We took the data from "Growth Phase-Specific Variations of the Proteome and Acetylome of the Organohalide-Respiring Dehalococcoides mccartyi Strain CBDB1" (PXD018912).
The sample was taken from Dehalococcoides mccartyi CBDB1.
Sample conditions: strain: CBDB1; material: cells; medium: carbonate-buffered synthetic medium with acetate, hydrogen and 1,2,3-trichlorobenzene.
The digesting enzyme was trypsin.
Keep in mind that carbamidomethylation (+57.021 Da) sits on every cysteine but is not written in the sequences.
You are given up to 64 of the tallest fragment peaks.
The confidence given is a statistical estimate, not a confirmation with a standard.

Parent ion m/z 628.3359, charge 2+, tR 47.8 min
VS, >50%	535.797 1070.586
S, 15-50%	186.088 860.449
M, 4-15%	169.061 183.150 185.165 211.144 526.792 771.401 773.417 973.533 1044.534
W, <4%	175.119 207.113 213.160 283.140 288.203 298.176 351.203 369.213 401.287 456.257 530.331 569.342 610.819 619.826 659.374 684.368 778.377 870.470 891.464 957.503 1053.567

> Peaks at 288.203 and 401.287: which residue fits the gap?
The step is 113.084; leucine or isoleucine (L/I) has residue mass 113.084 and matches it.

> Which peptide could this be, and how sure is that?
* GQPLSNEELIR (prob. 99%)

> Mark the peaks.
175.119 y1 +R, 288.203 y2 +I, 401.287 y3 +L, 530.331 y4 +E, 659.374 y5 +E, 773.417 y6 +N, 860.449 y7 +S, 973.533 y8 +L, 1070.586 y9 +P, 535.797 y9 2+, 186.088 b2 +GQ, 283.140 b3 +P, 1053.567 y9-NH3, 526.792 y9-H2O 2+, 169.061 b2-NH3, 619.826 precursor-NH3 2+, 183.150 int PL-CO, 211.144 int PL, 298.176 int PLS

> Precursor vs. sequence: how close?
Theoretical m/z = 628.3357, thus error = +0.3 ppm.